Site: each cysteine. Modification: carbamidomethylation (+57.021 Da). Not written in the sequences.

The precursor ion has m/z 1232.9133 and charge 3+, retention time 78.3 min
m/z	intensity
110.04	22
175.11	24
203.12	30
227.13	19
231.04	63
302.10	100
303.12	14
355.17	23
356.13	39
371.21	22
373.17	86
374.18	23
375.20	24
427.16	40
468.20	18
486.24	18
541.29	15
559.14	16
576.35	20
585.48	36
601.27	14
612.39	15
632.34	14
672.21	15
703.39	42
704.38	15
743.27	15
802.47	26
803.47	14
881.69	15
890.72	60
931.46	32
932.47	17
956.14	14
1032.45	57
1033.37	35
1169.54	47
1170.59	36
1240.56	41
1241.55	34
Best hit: TEAAIDAADEKIENGEEMPEEAIAHTEVAQESIR (very strong)
Modifications: none
Theoretical neutral mass: 3695.7108 Da
Intensity explained: 79%
Cleavages seen: 18 of 33
From protein: Uncharacterized protein (SPN3US_0053, G5DEE6)
Precursor neutral mass: 3695.718 Da
Peak identities:
110.04 → Imm-H
175.11 → y1
203.12 → a2
231.04 → b2
302.10 → b3
355.17 → b4-H2O
373.17 → b4
374.18 → b4 13C
375.20 → y3
468.20 → b5-H2O
486.24 → b5
585.48 → y10^2+
601.27 → b6
632.34 → y5
672.21 → b7
703.39 → y6
704.38 → y6 13C
743.27 → b8
802.47 → y7
803.47 → y7 13C
890.72 → y16^2+
931.46 → y8
932.47 → y8 13C
956.14 → y17^2+
1032.45 → y9
1033.37 → y9 13C
1169.54 → y10
1240.56 → y11
1241.55 → y11 13C

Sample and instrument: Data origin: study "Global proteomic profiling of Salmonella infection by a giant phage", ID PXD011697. Sampled organism(s): Salmonella phage SPN3US. Experimental condition: material: cells; medium: M9CA medium with glucose. The enzyme used for digestion was trypsin. Measurements were performed with Orbitrap Fusion Lumos as the instrument. Expect fragment mass errors of up to 0.5 m/z.